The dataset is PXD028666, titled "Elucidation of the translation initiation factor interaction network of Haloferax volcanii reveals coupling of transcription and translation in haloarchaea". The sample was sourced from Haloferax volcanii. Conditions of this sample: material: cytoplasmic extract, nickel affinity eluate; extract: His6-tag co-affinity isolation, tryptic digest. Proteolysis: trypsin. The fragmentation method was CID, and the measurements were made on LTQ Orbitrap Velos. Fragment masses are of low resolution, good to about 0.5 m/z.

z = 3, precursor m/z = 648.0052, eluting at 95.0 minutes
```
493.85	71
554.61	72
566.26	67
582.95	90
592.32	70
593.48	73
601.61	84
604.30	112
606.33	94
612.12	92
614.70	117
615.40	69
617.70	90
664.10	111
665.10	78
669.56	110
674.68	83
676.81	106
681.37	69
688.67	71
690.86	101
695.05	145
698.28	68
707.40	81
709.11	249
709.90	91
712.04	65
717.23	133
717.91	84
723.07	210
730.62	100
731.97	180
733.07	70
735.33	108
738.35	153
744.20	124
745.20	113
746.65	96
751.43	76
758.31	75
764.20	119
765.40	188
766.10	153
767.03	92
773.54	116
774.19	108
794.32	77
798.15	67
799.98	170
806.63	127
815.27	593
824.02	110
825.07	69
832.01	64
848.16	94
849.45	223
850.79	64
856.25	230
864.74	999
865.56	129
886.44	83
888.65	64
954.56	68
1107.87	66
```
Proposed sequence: TLVVLDAHEEFSANALGR
How sure: 0.99
Modified residues: none; Share of listed intensity explained: 29%; Backbone bonds with an ion: 6 of 17; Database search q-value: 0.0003; Protein: tRNA(Met) cytidine acetyltransferase TmcA (tmcA, D4GW73); Position in protein: 85-102; Species: Haloferax volcanii; Measured neutral mass: 1940.994 Da
Peak labels: 709.11 y13^2; 764.20 b14^2; 765.40 y14^2; 815.27 y15^2; 849.45 b8; 864.74 y16^2